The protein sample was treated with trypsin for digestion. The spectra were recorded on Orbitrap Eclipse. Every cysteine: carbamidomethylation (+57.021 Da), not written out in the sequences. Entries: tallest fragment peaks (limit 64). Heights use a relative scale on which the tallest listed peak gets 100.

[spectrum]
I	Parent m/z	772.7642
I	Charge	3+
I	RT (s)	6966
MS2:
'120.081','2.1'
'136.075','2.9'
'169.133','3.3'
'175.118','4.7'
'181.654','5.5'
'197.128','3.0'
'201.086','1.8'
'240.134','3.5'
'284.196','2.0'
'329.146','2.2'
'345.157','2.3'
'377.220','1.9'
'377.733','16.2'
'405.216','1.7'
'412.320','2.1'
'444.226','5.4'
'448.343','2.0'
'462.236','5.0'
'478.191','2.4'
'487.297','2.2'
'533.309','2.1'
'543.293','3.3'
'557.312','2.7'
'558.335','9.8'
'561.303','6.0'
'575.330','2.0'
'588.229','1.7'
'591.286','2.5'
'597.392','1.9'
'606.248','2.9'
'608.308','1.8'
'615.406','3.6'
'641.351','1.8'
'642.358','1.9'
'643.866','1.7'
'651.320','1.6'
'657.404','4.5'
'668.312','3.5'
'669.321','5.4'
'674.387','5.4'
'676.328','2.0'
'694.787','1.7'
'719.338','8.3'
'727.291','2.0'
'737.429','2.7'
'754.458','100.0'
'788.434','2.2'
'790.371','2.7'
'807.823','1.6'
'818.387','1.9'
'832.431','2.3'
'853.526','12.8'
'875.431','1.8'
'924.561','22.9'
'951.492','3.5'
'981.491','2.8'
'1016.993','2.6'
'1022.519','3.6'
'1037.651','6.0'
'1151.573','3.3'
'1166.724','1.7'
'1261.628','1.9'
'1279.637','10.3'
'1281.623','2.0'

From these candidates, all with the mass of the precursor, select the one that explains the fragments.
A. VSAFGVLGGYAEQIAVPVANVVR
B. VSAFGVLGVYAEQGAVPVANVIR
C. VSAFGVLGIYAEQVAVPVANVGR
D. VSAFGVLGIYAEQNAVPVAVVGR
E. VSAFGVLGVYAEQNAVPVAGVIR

The answer is A. Matches (b and y ions) = 18 for A, 5 for B, 5 for C, 5 for D and 5 for E.

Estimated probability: 0.99
Explained peaks: 120.081 imm F | 136.075 imm Y | 169.133 internal-VP-CO | 175.118 y1 | 197.128 internal-VP | 201.086 internal-AE | 240.134 b3-H2O | 284.196 internal-IAV | 329.146 internal-AEQ | 377.220 a4 | 377.733 y7^2 | 405.216 b4 | 444.226 b5-H2O | 462.236 b5 | 487.297 y4 | 533.309 a6 | 543.293 b6-H2O | 558.335 y5 | 561.303 b6 | 657.404 y6 | 674.387 b7 | 737.429 y7-NH3 | 754.458 y7 | 788.434 b9 | 853.526 y8 | 924.561 y9 | 951.492 b10 | 1022.519 b11 | 1037.651 y10 | 1151.573 b12 | 1261.628 b13-H2O | 1279.637 b13